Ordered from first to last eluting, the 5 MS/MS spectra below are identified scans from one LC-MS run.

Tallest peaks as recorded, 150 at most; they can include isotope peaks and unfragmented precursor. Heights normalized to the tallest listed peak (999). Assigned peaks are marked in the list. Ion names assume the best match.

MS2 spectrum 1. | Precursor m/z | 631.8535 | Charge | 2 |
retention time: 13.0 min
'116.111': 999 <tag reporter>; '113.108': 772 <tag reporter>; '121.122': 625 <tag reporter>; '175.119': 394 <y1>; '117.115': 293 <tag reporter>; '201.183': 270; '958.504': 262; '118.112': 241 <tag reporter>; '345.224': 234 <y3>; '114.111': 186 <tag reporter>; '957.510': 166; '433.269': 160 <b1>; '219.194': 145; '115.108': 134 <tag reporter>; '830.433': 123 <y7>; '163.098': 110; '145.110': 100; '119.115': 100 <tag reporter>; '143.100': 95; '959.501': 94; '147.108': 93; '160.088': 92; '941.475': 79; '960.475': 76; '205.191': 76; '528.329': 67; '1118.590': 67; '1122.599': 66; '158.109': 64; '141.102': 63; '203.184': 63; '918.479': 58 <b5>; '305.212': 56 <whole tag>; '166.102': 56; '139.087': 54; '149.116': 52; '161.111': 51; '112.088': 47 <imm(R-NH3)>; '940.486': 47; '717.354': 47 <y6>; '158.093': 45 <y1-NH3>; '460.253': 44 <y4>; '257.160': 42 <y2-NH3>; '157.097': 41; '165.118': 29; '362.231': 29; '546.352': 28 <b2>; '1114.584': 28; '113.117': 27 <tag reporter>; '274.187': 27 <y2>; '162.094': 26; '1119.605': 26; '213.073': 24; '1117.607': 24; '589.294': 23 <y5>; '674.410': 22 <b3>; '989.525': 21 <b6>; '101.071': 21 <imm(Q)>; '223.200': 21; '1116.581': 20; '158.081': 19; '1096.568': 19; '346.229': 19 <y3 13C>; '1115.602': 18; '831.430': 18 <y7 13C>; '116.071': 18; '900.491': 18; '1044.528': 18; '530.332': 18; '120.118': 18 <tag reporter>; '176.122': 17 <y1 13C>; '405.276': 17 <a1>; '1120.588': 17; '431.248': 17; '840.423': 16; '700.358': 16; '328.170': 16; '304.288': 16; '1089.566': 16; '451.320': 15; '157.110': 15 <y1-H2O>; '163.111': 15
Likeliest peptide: [iTRAQ8plex]-QLQEDAVR
Est. probability: 0.99
PTMs: an iTRAQ 8-plex tag on the N-terminus; Formula: C46[13C]7H91N16[15N]O18; Precursor mass error: -0.7 ppm; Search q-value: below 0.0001; Precursor neutral mass: 1261.692 Da; Order taken from the database: none

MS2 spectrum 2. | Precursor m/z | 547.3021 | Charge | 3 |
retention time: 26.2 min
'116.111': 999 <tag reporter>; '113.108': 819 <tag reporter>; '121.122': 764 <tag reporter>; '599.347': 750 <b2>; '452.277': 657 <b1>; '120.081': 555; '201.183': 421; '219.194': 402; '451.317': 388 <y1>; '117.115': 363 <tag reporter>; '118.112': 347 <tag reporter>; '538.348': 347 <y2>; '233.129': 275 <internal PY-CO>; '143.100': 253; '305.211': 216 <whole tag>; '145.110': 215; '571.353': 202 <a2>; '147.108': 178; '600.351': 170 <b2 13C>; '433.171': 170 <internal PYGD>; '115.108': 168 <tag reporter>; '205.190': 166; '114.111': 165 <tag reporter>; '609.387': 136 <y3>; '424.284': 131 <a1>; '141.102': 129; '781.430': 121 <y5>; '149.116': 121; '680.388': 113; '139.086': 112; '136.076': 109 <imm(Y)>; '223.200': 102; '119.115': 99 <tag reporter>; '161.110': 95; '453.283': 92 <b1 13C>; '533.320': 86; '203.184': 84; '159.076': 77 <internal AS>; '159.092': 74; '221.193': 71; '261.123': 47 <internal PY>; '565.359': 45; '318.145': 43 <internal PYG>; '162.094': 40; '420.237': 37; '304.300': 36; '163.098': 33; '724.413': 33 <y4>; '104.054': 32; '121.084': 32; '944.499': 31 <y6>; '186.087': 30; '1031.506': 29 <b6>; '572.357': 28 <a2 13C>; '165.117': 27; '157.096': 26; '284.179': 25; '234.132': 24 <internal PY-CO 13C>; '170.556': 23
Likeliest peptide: [iTRAQ8plex]-FFPYGDASK[iTRAQ8plex]
Est. probability: 0.99
PTMs: an iTRAQ 8-plex tag on the N-terminus and an iTRAQ 8-plex tag on K9; Formula: C64[13C]14H114N16[15N]2O20; Precursor mass error: -1.4 ppm; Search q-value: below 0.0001; Precursor neutral mass: 1638.884 Da; Order taken from the database: none

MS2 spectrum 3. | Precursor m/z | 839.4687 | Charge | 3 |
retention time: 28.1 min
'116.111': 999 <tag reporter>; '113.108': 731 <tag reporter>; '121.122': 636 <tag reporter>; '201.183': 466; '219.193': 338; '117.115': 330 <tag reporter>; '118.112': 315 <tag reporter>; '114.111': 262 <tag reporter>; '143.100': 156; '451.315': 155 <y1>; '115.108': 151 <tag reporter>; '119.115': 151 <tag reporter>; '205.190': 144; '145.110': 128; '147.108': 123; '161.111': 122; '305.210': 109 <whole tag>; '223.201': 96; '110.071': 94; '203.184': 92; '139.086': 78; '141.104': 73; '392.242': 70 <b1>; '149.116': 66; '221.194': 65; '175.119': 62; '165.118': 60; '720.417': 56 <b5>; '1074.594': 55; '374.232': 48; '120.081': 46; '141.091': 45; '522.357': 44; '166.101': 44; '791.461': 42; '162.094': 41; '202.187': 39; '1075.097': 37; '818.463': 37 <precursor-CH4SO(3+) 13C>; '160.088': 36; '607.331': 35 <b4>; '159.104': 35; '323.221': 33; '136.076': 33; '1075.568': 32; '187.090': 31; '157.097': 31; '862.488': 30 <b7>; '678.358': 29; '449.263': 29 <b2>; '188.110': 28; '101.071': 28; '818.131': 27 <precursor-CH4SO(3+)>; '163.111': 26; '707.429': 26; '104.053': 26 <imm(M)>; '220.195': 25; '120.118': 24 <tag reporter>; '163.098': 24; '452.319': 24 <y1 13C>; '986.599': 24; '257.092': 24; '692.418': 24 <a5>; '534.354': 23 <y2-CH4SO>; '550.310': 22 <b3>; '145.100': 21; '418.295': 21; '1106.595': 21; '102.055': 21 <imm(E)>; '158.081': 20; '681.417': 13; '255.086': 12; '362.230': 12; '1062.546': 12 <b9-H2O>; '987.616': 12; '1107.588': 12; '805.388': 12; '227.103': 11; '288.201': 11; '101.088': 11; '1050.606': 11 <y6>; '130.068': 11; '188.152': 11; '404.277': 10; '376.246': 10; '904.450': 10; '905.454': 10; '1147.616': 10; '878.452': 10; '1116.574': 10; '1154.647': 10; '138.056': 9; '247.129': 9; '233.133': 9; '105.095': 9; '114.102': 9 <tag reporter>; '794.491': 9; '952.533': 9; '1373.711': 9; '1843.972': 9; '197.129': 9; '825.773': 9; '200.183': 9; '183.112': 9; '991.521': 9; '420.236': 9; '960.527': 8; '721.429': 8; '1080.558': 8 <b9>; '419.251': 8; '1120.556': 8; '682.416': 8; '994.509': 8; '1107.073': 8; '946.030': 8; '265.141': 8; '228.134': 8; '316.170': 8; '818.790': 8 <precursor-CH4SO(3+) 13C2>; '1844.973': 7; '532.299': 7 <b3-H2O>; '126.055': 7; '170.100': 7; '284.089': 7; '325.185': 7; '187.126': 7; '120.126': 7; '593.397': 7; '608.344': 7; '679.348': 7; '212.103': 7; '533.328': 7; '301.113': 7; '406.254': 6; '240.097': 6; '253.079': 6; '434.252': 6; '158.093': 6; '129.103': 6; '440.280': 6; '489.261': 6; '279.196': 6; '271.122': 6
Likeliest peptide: [iTRAQ8plex]-SGTGIAAMSVMRPELIM[Oxidation]K[iTRAQ8plex]
Est. probability: 0.85
Not ruled out: something else [0.15]
PTMs: an iTRAQ 8-plex tag on the N-terminus, oxidation on M17 and an iTRAQ 8-plex tag on K18; Formula: C94[13C]14H190N28[15N]2O31S3; Precursor mass error: +2.3 ppm; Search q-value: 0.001; Precursor neutral mass: 2515.384 Da; Order taken from the database: M8-S9, V10-R12, P13-M17

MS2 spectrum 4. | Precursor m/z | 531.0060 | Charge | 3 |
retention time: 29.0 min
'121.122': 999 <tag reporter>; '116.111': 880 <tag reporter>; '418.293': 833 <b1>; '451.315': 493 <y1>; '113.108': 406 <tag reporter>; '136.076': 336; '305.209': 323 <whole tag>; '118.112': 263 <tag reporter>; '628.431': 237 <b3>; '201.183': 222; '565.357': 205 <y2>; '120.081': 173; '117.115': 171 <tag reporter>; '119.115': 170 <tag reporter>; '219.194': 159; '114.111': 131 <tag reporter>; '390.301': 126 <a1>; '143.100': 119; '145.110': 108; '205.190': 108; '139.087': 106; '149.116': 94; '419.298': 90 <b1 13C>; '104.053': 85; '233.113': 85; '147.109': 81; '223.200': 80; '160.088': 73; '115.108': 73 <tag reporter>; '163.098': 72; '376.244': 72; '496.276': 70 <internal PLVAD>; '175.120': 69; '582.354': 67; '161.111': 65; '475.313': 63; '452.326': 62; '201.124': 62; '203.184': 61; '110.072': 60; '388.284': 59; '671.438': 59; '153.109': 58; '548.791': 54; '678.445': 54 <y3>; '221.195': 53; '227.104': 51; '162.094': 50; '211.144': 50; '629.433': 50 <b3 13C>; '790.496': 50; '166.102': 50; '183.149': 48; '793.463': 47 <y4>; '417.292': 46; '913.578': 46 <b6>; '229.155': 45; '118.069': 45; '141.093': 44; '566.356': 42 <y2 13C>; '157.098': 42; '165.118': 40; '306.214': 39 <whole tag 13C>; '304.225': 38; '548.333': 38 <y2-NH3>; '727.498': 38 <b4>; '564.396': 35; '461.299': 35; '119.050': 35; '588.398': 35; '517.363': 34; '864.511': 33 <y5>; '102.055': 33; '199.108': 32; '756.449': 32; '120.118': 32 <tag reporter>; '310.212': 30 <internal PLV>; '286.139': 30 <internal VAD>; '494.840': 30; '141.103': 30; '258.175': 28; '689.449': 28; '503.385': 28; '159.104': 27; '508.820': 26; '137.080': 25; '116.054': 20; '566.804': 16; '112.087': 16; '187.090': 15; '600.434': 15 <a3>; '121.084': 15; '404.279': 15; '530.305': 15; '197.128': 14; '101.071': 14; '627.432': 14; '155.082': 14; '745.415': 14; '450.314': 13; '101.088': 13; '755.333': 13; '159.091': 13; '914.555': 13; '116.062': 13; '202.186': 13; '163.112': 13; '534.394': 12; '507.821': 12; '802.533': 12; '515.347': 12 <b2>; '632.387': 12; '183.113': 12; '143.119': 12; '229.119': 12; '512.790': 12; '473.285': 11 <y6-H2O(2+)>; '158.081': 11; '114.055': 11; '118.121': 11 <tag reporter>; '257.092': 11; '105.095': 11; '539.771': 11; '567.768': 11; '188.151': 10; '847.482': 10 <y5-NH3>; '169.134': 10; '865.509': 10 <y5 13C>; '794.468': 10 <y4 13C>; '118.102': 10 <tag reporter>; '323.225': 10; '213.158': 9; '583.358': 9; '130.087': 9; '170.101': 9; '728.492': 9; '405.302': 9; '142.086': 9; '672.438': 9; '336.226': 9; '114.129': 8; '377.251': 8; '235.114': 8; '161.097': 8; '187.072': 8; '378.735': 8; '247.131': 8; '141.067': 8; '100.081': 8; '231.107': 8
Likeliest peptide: [iTRAQ8plex]-IPLVADLNK[iTRAQ8plex]
Est. probability: 0.99
PTMs: an iTRAQ 8-plex tag on the N-terminus and an iTRAQ 8-plex tag on K9; Formula: C59[13C]14H127N17[15N]2O19; Precursor mass error: -0.3 ppm; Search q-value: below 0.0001; Precursor neutral mass: 1589.996 Da; Order taken from the database: none

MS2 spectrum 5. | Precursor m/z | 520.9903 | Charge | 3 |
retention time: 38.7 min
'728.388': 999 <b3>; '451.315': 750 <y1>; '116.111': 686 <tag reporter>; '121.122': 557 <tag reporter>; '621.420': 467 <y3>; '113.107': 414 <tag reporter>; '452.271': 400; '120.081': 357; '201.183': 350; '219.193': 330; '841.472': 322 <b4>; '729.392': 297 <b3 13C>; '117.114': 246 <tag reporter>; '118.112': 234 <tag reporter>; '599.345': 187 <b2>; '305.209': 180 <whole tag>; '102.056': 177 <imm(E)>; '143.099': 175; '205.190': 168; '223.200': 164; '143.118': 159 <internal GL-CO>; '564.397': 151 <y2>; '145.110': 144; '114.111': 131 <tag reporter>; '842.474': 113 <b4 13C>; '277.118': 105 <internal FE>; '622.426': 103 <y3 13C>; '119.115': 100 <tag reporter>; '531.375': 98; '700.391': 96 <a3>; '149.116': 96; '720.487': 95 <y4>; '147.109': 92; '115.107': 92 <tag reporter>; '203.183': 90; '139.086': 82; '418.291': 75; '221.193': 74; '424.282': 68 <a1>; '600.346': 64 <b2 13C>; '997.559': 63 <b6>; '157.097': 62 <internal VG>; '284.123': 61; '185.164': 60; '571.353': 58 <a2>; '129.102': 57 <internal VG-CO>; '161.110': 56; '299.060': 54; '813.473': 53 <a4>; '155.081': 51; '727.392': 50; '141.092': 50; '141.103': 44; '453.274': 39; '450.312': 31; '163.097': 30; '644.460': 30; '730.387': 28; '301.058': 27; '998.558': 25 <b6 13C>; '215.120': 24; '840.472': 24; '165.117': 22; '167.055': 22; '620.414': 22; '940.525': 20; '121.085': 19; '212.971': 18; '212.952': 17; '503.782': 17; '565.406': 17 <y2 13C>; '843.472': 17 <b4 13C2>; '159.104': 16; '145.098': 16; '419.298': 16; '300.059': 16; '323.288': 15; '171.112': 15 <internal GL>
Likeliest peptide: [iTRAQ8plex]-FFELVGLK[iTRAQ8plex]
Est. probability: 0.99
PTMs: an iTRAQ 8-plex tag on the N-terminus and an iTRAQ 8-plex tag on K8; Formula: C62[13C]14H121N15[15N]2O17; Precursor mass error: -2.9 ppm; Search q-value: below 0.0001; Precursor neutral mass: 1559.949 Da; Order taken from the database: F1-F2

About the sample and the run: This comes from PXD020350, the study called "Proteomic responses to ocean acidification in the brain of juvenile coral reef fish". The sample material stems from Acanthochromis polyacanthus. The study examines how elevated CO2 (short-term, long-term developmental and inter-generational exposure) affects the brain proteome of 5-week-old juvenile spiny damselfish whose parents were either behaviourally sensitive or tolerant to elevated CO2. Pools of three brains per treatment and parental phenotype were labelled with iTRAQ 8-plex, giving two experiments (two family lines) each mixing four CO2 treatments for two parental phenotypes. Whole brain proteins from AllPrep flow-through, acetone precipitated, urea lysis, trypsin digestion, Sep-Pak desalting, iTRAQ 8-plex labelling of pooled samples, SCX fractionation into 15 fractions, nanoLC-MS/MS on Q Exactive HF, positive mode, top-10 HCD, three technical replicates. The enzyme used for digestion was trypsin. The instrument in this experiment was Q Exactive HF.